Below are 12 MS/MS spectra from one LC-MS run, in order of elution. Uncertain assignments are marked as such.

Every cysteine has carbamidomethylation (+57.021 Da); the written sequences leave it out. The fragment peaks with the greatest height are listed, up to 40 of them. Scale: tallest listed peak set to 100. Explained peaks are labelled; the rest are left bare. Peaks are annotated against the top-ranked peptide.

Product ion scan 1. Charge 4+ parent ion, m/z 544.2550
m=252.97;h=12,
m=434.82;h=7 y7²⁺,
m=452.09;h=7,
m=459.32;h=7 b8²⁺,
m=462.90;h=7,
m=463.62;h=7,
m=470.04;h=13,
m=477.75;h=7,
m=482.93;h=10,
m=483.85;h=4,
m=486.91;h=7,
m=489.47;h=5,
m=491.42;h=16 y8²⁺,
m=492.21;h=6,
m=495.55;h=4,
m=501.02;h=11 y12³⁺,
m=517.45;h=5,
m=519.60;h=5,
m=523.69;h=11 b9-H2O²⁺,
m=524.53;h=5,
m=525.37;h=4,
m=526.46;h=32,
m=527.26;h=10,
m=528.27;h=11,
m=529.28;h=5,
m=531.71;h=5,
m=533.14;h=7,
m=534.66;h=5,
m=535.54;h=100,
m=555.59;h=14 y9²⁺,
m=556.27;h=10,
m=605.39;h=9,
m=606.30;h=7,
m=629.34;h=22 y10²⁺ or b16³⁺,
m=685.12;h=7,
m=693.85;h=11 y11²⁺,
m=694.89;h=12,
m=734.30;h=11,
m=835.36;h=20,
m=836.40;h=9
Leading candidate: KMEGDLNEM(ox)EIQLNHSNR (strong)
Monoisotopic mass: 2172.9892 Da
Precursor error: +0.8 ppm
Matched intensity: 21%
Backbone bonds with an ion: 6 of 17
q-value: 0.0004

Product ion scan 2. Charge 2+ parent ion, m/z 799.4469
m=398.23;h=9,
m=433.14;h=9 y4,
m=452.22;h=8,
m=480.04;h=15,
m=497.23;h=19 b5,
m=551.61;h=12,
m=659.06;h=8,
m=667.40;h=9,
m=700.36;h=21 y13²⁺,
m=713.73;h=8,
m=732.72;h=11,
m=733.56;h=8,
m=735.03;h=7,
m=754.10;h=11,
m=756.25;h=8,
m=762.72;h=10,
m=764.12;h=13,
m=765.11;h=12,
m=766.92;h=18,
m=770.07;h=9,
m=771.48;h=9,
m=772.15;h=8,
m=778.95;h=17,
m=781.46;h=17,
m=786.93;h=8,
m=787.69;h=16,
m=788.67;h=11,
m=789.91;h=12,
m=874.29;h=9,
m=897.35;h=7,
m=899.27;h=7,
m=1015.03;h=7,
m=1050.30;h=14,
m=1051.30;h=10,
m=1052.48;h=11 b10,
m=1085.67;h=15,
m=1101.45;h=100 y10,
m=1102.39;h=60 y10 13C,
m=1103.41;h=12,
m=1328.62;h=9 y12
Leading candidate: VVANLPESELLGTQK (very strong)
Monoisotopic mass: 1596.8723 Da
Precursor error: +4.4 ppm
Matched intensity: 39%
Backbone bonds with an ion: 5 of 14
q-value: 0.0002

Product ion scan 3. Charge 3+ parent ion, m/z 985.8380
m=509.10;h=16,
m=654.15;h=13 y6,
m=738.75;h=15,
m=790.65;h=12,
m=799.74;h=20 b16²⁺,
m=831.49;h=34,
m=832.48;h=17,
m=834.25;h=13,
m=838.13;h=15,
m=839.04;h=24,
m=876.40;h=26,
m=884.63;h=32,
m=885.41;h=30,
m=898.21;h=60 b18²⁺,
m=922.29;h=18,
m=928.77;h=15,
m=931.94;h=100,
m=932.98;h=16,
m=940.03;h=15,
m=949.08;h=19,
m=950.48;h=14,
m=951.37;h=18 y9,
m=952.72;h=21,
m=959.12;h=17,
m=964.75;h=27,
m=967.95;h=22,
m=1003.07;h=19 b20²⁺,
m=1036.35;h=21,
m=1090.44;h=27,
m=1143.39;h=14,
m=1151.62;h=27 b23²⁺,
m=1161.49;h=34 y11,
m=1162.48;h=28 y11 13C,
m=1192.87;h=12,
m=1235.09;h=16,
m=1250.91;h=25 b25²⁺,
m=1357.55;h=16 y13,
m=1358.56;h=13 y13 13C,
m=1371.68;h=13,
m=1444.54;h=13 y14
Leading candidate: RASGAPEAEGPLSCQSPVPISPLPTPSPR (weak)

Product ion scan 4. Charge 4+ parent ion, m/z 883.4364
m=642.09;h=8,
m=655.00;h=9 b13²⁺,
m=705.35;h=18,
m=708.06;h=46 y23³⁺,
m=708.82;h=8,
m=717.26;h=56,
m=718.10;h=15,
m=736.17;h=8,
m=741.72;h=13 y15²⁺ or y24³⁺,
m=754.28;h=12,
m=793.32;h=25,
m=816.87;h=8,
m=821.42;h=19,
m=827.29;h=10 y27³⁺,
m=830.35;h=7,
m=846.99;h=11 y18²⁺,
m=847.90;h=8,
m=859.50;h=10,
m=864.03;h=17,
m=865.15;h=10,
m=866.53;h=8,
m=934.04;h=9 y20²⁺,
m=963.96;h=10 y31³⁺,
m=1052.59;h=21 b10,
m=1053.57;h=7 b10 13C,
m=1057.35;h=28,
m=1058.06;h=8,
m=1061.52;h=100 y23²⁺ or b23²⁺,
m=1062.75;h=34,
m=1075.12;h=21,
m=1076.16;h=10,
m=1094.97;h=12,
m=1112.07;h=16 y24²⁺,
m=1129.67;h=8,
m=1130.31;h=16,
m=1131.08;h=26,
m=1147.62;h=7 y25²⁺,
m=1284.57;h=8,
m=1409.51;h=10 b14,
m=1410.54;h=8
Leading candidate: VMLPNSPEALGQATPGTSSGPGASSGPGGDHSELIVR (strong)
Monoisotopic mass: 3529.7107 Da
Precursor error: +1.6 ppm
Matched intensity: 39%
Backbone bonds with an ion: 7 of 36
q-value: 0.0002

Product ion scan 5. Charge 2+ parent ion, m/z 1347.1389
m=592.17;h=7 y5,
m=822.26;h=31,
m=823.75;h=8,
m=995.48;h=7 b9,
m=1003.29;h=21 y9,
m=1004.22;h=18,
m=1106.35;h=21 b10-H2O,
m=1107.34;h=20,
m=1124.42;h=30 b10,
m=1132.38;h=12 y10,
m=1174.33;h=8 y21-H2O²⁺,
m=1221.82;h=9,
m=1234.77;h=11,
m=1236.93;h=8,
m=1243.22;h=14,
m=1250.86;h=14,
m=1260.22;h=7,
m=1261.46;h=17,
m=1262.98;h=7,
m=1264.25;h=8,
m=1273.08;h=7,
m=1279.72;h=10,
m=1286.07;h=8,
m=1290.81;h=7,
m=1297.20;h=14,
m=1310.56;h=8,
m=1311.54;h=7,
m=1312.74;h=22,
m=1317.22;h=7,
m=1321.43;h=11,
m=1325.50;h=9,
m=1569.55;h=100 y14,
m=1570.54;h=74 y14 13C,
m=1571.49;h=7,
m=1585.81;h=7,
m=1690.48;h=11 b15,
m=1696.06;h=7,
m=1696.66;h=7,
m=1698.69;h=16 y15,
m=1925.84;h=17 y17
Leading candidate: TLLGYGYNIEPPDQEPSQVDSQSR (strong)
Monoisotopic mass: 2692.2617 Da
Precursor error: +0.6 ppm
Matched intensity: 51%
Backbone bonds with an ion: 6 of 23
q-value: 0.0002

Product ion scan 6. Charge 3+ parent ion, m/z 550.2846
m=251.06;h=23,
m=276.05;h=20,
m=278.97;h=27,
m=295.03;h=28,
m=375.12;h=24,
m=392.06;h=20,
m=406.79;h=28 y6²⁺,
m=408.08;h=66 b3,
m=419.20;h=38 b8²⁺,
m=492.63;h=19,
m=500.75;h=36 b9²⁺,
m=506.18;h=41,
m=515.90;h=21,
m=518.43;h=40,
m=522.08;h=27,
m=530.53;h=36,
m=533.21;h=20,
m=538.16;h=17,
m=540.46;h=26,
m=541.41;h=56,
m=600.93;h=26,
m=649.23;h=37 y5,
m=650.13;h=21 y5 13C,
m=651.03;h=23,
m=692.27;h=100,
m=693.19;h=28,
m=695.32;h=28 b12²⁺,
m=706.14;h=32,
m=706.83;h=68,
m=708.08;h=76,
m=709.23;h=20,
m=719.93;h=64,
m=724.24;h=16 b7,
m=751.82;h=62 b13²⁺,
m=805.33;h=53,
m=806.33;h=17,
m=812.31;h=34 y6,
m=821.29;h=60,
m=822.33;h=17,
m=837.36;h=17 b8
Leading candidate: MIYSTAGLYNQFIK (strong)
Monoisotopic mass: 1647.8331 Da
Precursor error: -0.7 ppm
Matched intensity: 27%
Backbone bonds with an ion: 6 of 13
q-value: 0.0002

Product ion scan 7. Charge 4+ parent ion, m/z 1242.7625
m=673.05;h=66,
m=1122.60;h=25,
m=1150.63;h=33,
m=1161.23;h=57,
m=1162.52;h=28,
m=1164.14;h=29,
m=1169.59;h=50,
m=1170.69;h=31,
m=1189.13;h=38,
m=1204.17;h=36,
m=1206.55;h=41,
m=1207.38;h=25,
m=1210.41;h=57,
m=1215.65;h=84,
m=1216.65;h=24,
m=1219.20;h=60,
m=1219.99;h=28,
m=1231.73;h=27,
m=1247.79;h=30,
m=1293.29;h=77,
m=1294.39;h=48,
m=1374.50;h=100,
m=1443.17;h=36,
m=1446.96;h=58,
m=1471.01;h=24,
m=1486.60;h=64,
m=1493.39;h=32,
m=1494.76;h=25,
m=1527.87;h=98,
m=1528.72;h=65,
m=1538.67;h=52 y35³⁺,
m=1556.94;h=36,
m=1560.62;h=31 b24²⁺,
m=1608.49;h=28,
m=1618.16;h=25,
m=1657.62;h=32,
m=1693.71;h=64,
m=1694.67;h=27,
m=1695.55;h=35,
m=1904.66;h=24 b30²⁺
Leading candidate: KQVHEEWEEDFEEGQEYYEREEGYDEGEEEWEEIYHER (weak)

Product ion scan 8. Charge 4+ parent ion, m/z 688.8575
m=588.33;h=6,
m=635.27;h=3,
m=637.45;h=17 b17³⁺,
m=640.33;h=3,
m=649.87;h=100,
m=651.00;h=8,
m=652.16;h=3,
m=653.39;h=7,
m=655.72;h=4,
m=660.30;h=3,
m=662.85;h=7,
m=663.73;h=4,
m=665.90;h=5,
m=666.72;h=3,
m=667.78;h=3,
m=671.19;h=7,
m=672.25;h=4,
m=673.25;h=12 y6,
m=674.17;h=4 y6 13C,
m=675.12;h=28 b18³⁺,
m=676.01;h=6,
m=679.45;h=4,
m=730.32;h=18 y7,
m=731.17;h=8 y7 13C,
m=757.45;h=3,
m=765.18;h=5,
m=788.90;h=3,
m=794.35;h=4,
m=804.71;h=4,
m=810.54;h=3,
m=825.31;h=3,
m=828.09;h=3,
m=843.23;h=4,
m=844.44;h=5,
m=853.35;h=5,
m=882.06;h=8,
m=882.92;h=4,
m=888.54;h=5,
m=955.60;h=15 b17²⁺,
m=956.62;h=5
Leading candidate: (pyro)-QHEITDGEITSKPMVLFLGPWSVGK (strong)
Monoisotopic mass: 2751.3942 Da
Precursor error: +2.4 ppm
Matched intensity: 29%
Backbone bonds with an ion: 3 of 24
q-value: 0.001

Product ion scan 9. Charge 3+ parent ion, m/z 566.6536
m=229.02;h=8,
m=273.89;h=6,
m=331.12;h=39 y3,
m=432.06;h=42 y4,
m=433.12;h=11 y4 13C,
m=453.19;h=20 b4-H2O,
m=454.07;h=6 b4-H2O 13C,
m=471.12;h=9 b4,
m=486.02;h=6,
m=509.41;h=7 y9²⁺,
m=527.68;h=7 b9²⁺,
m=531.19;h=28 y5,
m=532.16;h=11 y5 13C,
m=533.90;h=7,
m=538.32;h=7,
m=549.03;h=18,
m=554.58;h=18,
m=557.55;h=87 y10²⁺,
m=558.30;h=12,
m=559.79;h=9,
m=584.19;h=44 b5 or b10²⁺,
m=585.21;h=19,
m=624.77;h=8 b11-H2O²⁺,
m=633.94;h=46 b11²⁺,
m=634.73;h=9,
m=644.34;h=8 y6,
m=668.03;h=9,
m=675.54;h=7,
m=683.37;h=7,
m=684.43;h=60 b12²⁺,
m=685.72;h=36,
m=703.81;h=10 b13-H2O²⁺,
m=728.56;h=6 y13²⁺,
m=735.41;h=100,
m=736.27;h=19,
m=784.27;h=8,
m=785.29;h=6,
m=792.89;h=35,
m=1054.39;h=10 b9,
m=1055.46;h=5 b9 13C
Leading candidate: ELIDLPPFEIVTGVR (very strong)
Monoisotopic mass: 1696.9400 Da
Precursor error: -0.6 ppm
Matched intensity: 57%
Backbone bonds with an ion: 8 of 14
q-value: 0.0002

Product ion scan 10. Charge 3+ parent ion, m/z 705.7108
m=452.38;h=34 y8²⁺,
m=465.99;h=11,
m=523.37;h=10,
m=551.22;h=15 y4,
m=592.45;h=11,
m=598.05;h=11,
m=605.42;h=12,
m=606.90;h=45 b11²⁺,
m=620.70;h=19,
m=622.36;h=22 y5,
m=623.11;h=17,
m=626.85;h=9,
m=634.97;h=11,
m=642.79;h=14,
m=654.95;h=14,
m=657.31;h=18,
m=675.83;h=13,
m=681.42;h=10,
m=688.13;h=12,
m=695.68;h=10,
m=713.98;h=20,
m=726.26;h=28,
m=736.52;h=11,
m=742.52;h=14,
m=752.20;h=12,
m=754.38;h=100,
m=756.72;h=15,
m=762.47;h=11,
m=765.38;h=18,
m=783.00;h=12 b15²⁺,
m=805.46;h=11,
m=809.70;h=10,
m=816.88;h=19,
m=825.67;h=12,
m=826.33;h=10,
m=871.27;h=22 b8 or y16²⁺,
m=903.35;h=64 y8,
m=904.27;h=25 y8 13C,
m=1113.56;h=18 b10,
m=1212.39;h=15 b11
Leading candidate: LEMPSSLLLEVPALADFNR (strong)
Monoisotopic mass: 2114.1082 Da
Precursor error: +1.1 ppm
Matched intensity: 36%
Backbone bonds with an ion: 4 of 18
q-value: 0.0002

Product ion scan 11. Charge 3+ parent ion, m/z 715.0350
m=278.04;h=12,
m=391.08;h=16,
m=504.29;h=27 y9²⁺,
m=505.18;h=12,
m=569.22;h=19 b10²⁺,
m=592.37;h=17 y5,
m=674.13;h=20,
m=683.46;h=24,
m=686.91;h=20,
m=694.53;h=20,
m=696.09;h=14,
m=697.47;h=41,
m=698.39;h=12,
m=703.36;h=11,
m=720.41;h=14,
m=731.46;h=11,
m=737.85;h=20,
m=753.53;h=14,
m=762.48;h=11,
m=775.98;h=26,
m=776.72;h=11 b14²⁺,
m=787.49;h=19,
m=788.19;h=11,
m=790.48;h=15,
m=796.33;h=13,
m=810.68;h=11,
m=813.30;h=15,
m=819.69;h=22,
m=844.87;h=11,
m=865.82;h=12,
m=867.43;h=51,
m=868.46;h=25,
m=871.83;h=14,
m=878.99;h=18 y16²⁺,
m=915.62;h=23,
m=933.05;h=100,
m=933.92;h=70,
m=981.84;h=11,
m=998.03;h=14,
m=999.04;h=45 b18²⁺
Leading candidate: EEKALLPLELQDDGSDSRK (weak); else AGYYDLLIDIHLSSYATAR picked at isotope +1 (very weak)
More than one sequence is compatible with the scan.

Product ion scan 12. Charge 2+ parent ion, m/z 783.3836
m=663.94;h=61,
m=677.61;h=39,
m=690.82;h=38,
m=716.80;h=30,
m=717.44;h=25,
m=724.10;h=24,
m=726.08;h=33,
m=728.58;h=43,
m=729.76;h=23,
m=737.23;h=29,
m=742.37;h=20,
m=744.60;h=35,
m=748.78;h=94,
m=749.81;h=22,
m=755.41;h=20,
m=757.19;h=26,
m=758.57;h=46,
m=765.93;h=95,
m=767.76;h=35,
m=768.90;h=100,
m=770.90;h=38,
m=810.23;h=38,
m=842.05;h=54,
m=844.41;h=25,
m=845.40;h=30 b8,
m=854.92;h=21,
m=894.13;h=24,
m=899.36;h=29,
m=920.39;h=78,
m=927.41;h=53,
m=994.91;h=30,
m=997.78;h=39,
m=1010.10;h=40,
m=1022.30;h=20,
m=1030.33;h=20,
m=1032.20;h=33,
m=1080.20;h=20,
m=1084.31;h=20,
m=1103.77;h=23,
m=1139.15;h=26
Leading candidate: SSRGPACERYGGLR (weak)

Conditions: The digesting enzyme was trypsin. The peptide ions were fragmented by CID. MS2 resolution: low (0.5 m/z tolerance).